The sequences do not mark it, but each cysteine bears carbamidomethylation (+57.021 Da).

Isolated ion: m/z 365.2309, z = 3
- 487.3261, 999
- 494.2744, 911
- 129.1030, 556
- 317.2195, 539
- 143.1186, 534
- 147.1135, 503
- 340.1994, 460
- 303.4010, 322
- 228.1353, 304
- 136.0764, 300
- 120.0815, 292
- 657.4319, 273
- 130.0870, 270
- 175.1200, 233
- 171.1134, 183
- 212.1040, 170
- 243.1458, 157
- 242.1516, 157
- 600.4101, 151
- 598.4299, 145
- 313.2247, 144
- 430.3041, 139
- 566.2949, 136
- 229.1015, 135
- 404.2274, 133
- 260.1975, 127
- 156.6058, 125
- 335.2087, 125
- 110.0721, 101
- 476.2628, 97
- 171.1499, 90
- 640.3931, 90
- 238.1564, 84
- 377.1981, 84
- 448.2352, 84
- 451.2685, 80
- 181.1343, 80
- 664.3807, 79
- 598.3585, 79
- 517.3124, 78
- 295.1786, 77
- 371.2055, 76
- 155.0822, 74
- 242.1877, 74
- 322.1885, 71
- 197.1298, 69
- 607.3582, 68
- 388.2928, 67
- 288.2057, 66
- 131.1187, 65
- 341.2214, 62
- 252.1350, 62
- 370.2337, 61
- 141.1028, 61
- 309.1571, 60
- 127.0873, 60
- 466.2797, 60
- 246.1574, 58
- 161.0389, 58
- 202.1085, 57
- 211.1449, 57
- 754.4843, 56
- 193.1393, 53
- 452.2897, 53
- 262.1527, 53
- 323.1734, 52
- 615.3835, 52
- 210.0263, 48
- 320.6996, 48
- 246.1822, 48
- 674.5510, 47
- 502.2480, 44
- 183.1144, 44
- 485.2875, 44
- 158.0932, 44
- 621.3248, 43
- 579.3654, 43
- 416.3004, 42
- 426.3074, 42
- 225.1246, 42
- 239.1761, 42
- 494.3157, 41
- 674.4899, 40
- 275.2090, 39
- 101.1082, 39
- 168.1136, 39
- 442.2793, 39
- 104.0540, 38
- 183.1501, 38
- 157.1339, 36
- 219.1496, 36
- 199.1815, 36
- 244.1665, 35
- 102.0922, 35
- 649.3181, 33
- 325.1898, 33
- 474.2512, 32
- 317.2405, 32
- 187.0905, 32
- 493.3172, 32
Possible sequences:
* KGGPPGLGIGLK, probability 99%
PTMs: none
Chemical formula: C50H88N14O13
Matched intensity: 59%
Bond coverage: 9 of 11
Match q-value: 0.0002
Taxon: Drosophila melanogaster
Observed mass: 1092.671 Da
Peptide ends: one end was not made by the enzyme
Marked peaks: 101.1082 (a1); 127.0873 (internal-GP-CO); 129.1030 (y1-H2O); 130.0870 (y1-NH3); 143.1186 (internal-GL-CO); 147.1135 (y1); 155.0822 (internal-GP); 168.1136 (b2-H2O); 171.1134 (internal-GL); 212.1040 (internal-GGP); 228.1353 (internal-GLG); 242.1877 (y2-H2O); 243.1458 (b3); 244.1665 (y5++); 252.1350 (internal-GPP); 260.1975 (y2); 295.1786 (b7-H2O++); 309.1571 (internal-GGPP); 317.2195 (y3); 322.1885 (b4-H2O); 323.1734 (b4-NH3); 325.1898 (internal-PGLG); 340.1994 (b4); 341.2214 (internal-GLGI); 430.3041 (y4); 466.2797 (a6); 476.2628 (b6-H2O); 487.3261 (y5); 494.2744 (b6); 579.3654 (a7); 600.4101 (y6); 607.3582 (b7); 657.4319 (y7); 664.3807 (b8); 754.4843 (y8)

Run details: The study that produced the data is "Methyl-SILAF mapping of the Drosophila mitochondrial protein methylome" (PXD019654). Source species: Drosophila melanogaster. Proteins were cut into peptides with trypsin. The spectra were recorded with HCD fragmentation.